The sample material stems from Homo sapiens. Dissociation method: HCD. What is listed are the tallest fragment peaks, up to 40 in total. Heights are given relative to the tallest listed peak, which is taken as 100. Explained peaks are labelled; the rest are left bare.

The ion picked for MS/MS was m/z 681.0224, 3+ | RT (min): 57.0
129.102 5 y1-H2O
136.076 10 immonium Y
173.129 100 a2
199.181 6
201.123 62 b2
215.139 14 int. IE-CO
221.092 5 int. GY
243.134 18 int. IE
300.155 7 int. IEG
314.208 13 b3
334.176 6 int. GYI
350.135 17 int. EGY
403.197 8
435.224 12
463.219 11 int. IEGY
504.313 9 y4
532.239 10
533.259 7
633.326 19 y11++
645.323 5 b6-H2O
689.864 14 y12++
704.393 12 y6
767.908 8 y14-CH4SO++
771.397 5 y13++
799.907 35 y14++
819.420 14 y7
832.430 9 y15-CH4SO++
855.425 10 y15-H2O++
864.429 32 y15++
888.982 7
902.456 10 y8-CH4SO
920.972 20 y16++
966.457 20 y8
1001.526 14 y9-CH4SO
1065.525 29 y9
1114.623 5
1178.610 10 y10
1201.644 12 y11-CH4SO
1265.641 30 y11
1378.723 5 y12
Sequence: SLIEGYISIVM[Oxidation]DAETQKK
Match confidence: 0.99
PTMs: oxidation on M11
Error: +0.2 ppm
Intensity explained: 92%
Species: Homo sapiens
Observed mass: 2040.045 Da